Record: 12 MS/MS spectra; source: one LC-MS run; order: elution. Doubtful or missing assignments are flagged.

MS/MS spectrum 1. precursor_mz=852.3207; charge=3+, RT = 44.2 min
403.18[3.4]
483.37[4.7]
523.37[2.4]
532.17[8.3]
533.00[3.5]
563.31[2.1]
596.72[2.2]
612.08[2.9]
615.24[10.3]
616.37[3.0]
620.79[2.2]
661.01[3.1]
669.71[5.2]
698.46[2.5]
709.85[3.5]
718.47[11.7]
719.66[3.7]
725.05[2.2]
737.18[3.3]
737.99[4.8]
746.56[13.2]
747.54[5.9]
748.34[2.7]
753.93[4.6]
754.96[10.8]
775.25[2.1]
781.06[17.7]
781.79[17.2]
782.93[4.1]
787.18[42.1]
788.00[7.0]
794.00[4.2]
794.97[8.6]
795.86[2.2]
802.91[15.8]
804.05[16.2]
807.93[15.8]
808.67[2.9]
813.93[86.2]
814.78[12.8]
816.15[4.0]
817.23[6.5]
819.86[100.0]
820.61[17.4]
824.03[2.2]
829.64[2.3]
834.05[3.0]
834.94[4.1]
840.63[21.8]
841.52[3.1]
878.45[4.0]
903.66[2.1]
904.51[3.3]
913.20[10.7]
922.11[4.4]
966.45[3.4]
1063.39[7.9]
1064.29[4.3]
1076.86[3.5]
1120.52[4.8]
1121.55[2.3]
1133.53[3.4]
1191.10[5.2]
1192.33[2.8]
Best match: RTEARS(+79.97)S(+79.97)DEENGPPSS(+79.97)PDLDR, doubtful, 25%; else RT(+79.97)EARSS(+79.97)DEENGPPSS(+79.97)PDLDR, doubtful, 20%; else RT(+79.97)EARS(+79.97)SDEENGPPSS(+79.97)PDLDR, doubtful, 20%; else RTEARS(+79.97)S(+79.97)DEENGPPS(+79.97)SPDLDR, doubtful, 10%
Explained peaks for the leading candidate: 403.18 y3, 532.17 b8(2+) or y9(2+), 615.24 y5, 616.37 y5 iso1, 718.47 b11(2+) or b18(3+), 819.86 p-H3PO4(3+), 966.45 y8, 1120.52 y10, 1121.55 y10 iso1, 1133.53 b19(2+)

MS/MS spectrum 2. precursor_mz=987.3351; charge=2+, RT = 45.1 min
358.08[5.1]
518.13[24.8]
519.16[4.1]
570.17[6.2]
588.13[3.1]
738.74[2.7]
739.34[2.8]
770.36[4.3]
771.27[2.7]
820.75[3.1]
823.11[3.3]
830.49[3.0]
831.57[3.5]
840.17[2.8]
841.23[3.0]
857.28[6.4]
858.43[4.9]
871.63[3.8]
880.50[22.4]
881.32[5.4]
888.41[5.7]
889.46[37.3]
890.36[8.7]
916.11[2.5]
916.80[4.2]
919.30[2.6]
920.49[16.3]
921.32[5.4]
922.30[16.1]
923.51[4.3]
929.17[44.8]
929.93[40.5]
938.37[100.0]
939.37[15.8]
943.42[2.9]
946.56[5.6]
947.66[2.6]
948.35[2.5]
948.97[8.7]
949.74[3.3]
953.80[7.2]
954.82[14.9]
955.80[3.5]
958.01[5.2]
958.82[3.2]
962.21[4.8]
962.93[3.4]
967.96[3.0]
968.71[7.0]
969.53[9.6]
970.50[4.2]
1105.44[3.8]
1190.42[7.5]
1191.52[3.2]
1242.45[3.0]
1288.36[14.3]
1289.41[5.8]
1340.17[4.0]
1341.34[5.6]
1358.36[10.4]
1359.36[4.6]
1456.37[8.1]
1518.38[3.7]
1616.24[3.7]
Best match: S(+79.97)ETSSNPS(+79.97)S(+79.97)PEIC(+57.02)PNK, doubtful, 30%; else SETS(+79.97)SNPS(+79.97)S(+79.97)PEIC(+57.02)PNK, doubtful, 20%; else SET(+79.97)SSNPS(+79.97)S(+79.97)PEIC(+57.02)PNK, doubtful, 20%; else SETSS(+79.97)NPS(+79.97)S(+79.97)PEIC(+57.02)PNK, doubtful, 15%
Explained peaks for the leading candidate: 358.08 y3, 518.13 y4, 519.16 y4 iso1, 588.13 b6-H3PO4, 857.28 y7, 922.30 a8, 938.37 p-H3PO4(2+), 1190.42 y10-H3PO4, 1288.36 y10, 1289.41 y10 iso1, 1358.36 b12-H3PO4, 1359.36 b12-H3PO4 iso1, 1456.37 b12, 1518.38 b13-H3PO4, 1616.24 b13

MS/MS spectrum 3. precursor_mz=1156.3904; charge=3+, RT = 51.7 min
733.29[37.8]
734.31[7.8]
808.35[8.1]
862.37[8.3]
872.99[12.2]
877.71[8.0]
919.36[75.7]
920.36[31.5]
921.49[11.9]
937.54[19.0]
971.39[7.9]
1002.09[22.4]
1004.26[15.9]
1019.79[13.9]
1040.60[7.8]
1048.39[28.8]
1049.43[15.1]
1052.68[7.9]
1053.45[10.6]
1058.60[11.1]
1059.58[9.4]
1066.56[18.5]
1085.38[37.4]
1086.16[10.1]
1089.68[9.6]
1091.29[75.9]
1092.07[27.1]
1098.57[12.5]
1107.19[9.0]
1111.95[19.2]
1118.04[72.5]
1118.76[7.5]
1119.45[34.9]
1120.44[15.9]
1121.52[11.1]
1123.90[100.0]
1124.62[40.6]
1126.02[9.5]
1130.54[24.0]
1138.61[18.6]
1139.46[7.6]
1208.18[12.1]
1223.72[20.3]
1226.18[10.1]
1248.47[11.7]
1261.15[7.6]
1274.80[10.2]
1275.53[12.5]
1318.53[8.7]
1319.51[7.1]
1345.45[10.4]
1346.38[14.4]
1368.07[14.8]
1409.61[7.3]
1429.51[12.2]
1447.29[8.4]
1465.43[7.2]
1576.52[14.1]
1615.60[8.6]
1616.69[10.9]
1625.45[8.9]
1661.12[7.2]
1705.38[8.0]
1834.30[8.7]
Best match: EGS(+79.97)S(+79.97)EKDEGEQEEEEGET(+79.97)EAEGEGEEAEAK, fairly confident, 85%
Explained peaks: 733.29 y7, 734.31 y7 iso1, 808.35 y15(2+), 862.37 y8, 872.99 y16(2+), 877.71 b15-H3PO4(2+), 919.36 y9, 920.36 y9 iso1, 937.54 y17(2+), 1002.09 y18(2+), 1004.26 b8-H2O, 1019.79 b17(2+), 1048.39 y10, 1049.43 y10 iso1, 1066.56 y19(2+), 1119.45 y11, 1120.44 y11 iso1, 1123.90 p-H3PO4(3+), 1126.02 b19-H3PO4(2+), 1130.54 y20(2+), 1208.18 b10, 1223.72 y22(2+), 1226.18 b21-H3PO4(2+), 1248.47 y12, 1274.80 b21(2+), 1345.45 y24(2+), 1368.07 b23(2+), 1409.61 y25(2+), 1429.51 y13, 1465.43 b12, 1576.52 b28-H3PO4(2+) or b13-H2O, 1615.60 y15, 1616.69 b28-H2O(2+), 1625.45 b28(2+) or b14-H3PO4, 1705.38 b14-H2O

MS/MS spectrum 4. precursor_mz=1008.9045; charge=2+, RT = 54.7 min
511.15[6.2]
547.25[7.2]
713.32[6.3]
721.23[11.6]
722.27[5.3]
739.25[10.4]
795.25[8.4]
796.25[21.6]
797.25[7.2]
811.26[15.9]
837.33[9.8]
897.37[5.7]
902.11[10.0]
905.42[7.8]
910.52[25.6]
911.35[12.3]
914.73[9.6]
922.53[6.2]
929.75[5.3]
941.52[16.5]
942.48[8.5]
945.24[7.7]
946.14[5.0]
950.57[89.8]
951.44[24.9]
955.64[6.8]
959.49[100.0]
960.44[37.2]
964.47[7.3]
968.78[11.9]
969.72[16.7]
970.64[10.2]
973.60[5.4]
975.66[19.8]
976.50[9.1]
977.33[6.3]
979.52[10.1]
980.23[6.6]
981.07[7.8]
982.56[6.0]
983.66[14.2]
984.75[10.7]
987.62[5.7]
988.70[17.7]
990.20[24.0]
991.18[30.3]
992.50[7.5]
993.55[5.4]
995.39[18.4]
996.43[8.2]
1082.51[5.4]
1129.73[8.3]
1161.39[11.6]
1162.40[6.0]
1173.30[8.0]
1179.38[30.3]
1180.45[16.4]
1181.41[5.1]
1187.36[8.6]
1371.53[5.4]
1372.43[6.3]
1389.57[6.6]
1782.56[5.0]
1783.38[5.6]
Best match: MGPSSS(+79.97)PIPSPSPS(+79.97)PTDSK picked at isotope +1, tentative, 60%; else MGPSSS(+79.97)PIPSPS(+79.97)PSPTDSK picked at isotope +1, doubtful, 10%; else MGPS(+79.97)SSPIPSPSPS(+79.97)PTDSK picked at isotope +1, doubtful, 10%; else MGPSS(+79.97)SPIPSPSPS(+79.97)PTDSK picked at isotope +1, doubtful, 5%
Explained peaks for the leading candidate: 547.25 y5, 713.32 y7-H3PO4, 739.25 b8-H3PO4, 811.26 y7, 837.33 b8, 897.37 y9-H3PO4, 905.42 y17-H2O(2+), 914.73 y17(2+), 959.49 p-H3PO4(2+), 995.39 y9, 996.43 y9 iso1, 1082.51 y10, 1161.39 y11-H2O, 1179.38 y11, 1180.45 y11 iso1, 1187.36 b12-H2O, 1372.43 y13-NH3, 1389.57 y13, 1782.56 b17, 1783.38 b17 iso1

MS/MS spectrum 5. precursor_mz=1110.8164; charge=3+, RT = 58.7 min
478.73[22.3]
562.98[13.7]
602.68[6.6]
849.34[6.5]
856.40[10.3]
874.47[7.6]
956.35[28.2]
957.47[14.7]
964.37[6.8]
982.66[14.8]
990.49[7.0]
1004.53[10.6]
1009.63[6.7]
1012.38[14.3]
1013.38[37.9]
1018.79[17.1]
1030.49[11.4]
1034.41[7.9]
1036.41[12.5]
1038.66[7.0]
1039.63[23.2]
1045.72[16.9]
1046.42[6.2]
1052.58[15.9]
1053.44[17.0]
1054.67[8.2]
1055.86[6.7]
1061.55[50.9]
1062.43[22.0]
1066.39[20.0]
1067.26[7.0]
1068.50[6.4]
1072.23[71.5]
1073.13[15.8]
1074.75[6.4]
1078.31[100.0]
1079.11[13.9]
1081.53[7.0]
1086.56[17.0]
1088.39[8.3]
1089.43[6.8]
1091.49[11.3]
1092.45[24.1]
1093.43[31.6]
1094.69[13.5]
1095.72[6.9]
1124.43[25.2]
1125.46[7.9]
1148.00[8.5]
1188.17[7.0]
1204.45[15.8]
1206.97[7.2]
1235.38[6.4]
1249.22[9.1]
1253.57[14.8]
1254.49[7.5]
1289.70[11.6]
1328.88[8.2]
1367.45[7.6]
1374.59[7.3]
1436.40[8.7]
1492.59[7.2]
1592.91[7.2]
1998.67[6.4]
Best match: GEGES(+79.97)PPVN(+0.98)GTDEAAGATGDAIEPAPPSQEAEAK, doubtful, 35%; else GEGES(+79.97)PPVNGTDEAAGATGDAIEPAPPSQEAEAK picked at isotope +1, doubtful, 20%
Explained peaks for the leading candidate: 478.73 y9(2+), 562.98 y11(2+), 856.40 y17(2+), 956.35 y9, 957.47 y9 iso1, 982.66 b21(2+) or y21-NH3(2+), 990.49 b22-H3PO4(2+), 1030.49 b22-H2O(2+), 1039.63 b22(2+), 1046.42 y22-H2O(2+), 1078.31 p-H3PO4(3+), 1088.39 b11-H2O, 1089.43 b11-H2O iso1, 1124.43 y11, 1125.46 y11 iso1, 1204.45 b12-NH3, 1235.38 y12-H2O, 1253.57 y12, 1254.49 y12 iso1, 1328.88 b28(2+), 1592.91 b33(2+)

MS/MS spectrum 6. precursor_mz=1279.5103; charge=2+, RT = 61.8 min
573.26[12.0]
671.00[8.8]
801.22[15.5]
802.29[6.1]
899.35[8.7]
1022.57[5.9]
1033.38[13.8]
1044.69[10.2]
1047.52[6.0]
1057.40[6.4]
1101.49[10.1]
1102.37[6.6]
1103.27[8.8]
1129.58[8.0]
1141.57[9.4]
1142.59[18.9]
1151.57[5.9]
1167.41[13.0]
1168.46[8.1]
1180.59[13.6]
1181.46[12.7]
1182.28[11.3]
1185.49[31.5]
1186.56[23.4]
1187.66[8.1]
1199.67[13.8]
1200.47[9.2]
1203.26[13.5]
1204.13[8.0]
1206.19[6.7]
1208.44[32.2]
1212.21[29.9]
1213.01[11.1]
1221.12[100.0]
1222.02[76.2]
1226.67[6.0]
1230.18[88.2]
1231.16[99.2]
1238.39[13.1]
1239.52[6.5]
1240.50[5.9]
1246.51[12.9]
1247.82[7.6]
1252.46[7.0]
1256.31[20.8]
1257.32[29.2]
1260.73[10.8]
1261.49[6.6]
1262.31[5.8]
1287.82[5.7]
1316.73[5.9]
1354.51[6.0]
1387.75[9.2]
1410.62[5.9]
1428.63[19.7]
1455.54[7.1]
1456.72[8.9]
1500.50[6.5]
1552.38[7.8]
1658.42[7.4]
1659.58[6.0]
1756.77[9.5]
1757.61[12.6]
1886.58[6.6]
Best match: TGPGEDEDGEDTAPESALDTS(+79.97)LDR picked at isotope +1, tentative, 55%; else TGPGEDEDGEDTAPESALDT(+79.97)SLDR picked at isotope +1, doubtful, 35%
Explained peaks for the leading candidate: 573.26 y5-H3PO4, 671.00 y5, 801.22 b8, 802.29 b8 iso1, 899.35 y7, 1057.40 y9, 1142.59 y21-H2O(2+), 1185.49 y11-H3PO4, 1203.26 b12, 1204.13 b12 iso1, 1230.18 p-H3PO4(2+), 1246.51 a13, 1256.31 b13-H2O, 1354.51 y12, 1455.54 y13, 1500.50 b15, 1756.77 y16, 1757.61 y16 iso1, 1886.58 b19

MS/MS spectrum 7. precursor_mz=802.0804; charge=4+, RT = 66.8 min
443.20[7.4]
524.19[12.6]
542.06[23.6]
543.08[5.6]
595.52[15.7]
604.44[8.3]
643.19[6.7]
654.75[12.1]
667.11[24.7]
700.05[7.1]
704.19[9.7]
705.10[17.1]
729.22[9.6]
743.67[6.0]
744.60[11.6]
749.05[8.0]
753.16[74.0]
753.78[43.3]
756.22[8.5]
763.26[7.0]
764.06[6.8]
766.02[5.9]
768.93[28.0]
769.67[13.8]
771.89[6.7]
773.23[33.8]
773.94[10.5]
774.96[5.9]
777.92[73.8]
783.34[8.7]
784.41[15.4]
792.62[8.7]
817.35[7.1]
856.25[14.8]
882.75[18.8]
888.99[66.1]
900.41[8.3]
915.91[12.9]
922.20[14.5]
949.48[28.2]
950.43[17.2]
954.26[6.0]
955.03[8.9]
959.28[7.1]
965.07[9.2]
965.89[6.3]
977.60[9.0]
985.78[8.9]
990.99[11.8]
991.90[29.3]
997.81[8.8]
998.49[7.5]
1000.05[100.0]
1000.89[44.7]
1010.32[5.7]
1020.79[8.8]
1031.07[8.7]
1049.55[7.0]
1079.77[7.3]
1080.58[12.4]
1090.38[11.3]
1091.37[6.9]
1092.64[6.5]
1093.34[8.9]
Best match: TLEVVS(+79.97)PSQSVTGSAGHT(+79.97)PYYQS(+79.97)PTDEK, doubtful, 25%; else TLEVVS(+79.97)PSQSVTGS(+79.97)AGHTPYYQS(+79.97)PTDEK, doubtful, 20%; else TLEVVS(+79.97)PSQSVTGSAGHTPYYQS(+79.97)PT(+79.97)DEK, doubtful, 15%; else TLEVVS(+79.97)PSQSVTGSAGHTPYY(+79.97)QS(+79.97)PTDEK, doubtful, 15%
Explained peaks for the leading candidate: 443.20 b4, 524.19 y8(2+) or b5-H2O, 700.05 y18(3+), 729.22 y19(3+), 756.22 y6, 771.89 y20(3+), 777.92 p-H3PO4(4+), 888.99 y23(3+), 955.03 y25(3+), 998.49 b19(2+), 1000.05 y17(2+), 1031.07 b20-H3PO4(2+), 1049.55 y18(2+), 1093.34 y19(2+)

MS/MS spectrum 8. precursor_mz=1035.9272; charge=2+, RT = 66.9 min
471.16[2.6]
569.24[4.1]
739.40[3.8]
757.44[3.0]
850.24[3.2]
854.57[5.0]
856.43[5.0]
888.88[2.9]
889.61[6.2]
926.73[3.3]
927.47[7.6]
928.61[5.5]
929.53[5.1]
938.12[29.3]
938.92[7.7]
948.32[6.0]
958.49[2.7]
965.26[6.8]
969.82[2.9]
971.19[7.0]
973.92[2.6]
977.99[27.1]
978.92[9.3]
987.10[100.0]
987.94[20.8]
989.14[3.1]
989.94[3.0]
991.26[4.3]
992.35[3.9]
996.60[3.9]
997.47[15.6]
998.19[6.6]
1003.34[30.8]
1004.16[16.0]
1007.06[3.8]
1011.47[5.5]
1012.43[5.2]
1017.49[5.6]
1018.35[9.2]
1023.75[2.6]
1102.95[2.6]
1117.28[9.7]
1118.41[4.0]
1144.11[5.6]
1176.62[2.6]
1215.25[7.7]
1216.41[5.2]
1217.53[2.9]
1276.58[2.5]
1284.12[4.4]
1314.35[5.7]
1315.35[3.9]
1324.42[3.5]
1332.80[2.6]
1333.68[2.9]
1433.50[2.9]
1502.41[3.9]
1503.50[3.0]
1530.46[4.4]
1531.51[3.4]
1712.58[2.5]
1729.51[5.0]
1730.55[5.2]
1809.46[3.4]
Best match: VEQALSEVAS(+79.97)S(+79.97)LQS(+79.97)SAPK, tentative, 40%; else VEQALSEVAS(+79.97)S(+79.97)LQSS(+79.97)APK, tentative, 40%
Explained peaks for the leading candidate: 471.16 y5-H3PO4, 569.24 y5, 739.40 b7-H2O, 856.43 b8, 927.47 b9, 928.61 b9 iso1, 987.10 p-H3PO4(2+), 1117.28 y10-H3PO4, 1118.41 y10-H3PO4 iso1, 1215.25 y10, 1276.58 b12-H3PO4, 1314.35 y11, 1315.35 y11 iso1, 1502.41 b13, 1503.50 b13 iso1, 1530.46 y13, 1531.51 y13 iso1, 1729.51 b16-H3PO4, 1730.55 b16-H3PO4 iso1, 1809.46 b16-H2O

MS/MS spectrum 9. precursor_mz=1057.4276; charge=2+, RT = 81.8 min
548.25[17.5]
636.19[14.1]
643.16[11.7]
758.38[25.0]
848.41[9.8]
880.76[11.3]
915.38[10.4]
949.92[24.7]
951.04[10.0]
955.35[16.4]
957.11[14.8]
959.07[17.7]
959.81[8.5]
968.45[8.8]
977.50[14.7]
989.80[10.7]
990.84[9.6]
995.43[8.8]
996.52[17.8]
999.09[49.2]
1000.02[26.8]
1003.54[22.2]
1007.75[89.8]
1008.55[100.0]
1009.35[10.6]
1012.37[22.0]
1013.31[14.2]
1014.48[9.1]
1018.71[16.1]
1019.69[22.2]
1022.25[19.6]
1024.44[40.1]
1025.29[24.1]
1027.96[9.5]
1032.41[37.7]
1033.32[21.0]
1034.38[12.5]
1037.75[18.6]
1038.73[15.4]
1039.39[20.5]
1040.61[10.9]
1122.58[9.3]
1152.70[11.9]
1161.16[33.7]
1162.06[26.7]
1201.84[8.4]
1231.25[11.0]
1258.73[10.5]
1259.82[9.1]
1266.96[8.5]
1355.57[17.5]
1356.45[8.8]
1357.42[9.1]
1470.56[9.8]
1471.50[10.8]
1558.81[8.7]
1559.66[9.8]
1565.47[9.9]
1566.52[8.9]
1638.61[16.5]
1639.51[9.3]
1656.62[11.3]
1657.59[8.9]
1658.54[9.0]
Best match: DLYRPLS(+79.97)SDDLDSVGDS(+79.97)V picked at isotope +1, doubtful, 25%; else DLYRPLSS(+79.97)DDLDSVGDS(+79.97)V picked at isotope +1, doubtful, 10%; else DLYRPLS(+79.97)SDDLDS(+79.97)VGDSV picked at isotope +1, doubtful, 10%
Explained peaks for the leading candidate: 548.25 b4, 643.16 y6, 758.38 b6, 995.43 b8-NH3, 1007.75 p-H3PO4(2+), 1012.37 b8, 1013.31 b8 iso1, 1355.57 b11, 1356.45 b11 iso1, 1470.56 b12, 1471.50 b12 iso1, 1558.81 b14-H3PO4, 1559.66 b14-H3PO4 iso1, 1565.47 y14, 1566.52 y14 iso1, 1638.61 b14-H2O, 1639.51 b14-H2O iso1, 1656.62 b14, 1657.59 b14 iso1

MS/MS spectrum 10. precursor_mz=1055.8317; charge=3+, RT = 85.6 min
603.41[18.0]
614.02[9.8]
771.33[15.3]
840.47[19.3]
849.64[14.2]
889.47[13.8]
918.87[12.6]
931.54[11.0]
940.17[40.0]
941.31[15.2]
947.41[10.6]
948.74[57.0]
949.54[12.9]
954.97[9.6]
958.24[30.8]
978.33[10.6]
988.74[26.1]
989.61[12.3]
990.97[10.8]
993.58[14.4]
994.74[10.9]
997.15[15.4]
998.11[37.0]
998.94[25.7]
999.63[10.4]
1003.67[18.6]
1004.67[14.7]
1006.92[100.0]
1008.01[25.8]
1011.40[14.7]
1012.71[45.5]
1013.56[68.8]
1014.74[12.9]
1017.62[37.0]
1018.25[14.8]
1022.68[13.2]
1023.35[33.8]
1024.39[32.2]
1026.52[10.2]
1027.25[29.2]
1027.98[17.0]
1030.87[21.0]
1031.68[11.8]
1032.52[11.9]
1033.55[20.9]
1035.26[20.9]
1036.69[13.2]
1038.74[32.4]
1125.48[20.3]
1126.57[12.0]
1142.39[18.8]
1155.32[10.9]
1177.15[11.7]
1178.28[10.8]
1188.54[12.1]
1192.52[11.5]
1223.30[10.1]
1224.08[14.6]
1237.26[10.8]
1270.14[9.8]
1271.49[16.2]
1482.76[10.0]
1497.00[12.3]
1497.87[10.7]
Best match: DTSS(+79.97)NDINGGVEPTPSTVSTPSPSADLLGLR picked at isotope +1, doubtful, 20%; else DTS(+79.97)SNDINGGVEPTPSTVSTPSPSADLLGLR picked at isotope +1, doubtful, 20%; else DT(+79.97)SSNDINGGVEPTPSTVSTPSPSADLLGLR picked at isotope +1, doubtful, 10%
Explained peaks for the leading candidate: 614.02 y12(2+), 849.64 y17(2+), 948.74 y19(2+), 1012.71 y20(2+), 1125.48 y11, 1126.57 y11 iso1

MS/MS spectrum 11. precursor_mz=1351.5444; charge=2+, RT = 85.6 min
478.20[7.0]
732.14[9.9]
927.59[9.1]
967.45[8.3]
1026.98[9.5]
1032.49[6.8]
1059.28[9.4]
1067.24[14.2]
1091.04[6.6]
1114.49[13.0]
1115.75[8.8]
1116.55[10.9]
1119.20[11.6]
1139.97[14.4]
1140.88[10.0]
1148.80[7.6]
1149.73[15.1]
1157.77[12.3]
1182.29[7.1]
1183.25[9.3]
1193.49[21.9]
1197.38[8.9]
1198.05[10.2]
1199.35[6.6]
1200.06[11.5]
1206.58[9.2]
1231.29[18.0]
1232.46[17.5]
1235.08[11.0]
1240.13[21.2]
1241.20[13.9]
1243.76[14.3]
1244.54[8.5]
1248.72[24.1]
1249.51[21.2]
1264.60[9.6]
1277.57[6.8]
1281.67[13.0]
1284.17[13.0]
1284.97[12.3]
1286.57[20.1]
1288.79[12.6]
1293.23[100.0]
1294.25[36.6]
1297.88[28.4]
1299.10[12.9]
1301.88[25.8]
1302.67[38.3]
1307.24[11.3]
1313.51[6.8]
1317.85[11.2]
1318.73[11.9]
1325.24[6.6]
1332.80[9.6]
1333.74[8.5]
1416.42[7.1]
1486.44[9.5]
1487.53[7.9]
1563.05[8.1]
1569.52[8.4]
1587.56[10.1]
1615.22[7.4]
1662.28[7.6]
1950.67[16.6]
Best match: DKEETEGNES(+79.97)SEATS(+79.97)PVNAIYSLA picked at isotope +1, tentative, 45%; else DKEETEGNESS(+79.97)EATS(+79.97)PVNAIYSLA picked at isotope +1, doubtful, 30%; else DKEET(+79.97)EGNESSEATS(+79.97)PVNAIYSLA picked at isotope +1, doubtful, 5%
Explained peaks for the leading candidate: 732.14 b6, 1032.49 b9, 1114.49 y10, 1157.77 b21-H3PO4(2+), 1182.29 b10-NH3, 1199.35 b10, 1206.58 b21(2+), 1286.57 y12, 1293.23 y23(2+), 1486.44 b13, 1487.53 b13 iso1, 1569.52 b14-H2O, 1587.56 b14, 1950.67 b17

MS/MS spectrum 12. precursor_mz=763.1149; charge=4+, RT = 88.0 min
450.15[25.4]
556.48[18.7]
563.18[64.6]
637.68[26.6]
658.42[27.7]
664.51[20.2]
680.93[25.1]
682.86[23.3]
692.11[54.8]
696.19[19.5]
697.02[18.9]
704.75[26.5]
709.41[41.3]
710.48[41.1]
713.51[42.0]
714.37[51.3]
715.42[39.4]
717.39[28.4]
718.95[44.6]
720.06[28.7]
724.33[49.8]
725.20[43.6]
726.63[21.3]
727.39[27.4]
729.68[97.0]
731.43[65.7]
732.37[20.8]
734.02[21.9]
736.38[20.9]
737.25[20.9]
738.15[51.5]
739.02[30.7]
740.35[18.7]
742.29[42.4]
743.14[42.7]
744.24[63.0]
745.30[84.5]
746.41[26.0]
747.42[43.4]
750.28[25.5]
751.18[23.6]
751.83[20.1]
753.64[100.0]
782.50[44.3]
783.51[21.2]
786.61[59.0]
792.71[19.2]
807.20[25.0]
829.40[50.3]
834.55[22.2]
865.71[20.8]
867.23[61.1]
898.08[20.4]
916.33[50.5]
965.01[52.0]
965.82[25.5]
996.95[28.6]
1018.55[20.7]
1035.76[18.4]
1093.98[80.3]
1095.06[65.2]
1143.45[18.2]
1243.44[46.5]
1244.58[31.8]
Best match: SLSSS(+79.97)PQAQPPRPAELSDEEVAELFQR picked at isotope +1, tentative, 50%; else S(+79.97)LSSSPQAQPPRPAELSDEEVAELFQR picked at isotope +1, doubtful, 15%; else SLSS(+79.97)SPQAQPPRPAELSDEEVAELFQR picked at isotope +1, doubtful, 15%; else SLS(+79.97)SSPQAQPPRPAELSDEEVAELFQR picked at isotope +1, doubtful, 10%
Explained peaks for the leading candidate: 450.15 y3, 563.18 y4, 658.42 b13-H3PO4(2+), 734.02 b14-H2O(2+), 740.35 b8-H3PO4, 743.14 b14(2+), 750.28 b7-NH3, 867.23 y15(2+), 965.01 b18(2+), 1093.98 b20(2+), 1143.45 b21(2+) or b11-NH3, 1243.44 b23(2+)

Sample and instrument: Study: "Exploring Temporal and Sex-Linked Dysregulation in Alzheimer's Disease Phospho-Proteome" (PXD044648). Sample from Mus musculus. Experimental condition: material: hippocampus; time: 9 months of age; extract: TiO2-enriched phosphopeptides. Proteins were proteolysed with trypsin. Instrument: LTQ Orbitrap Elite (fragmentation by CID). Fragments were measured at unit resolution, so match them within 0.5 m/z.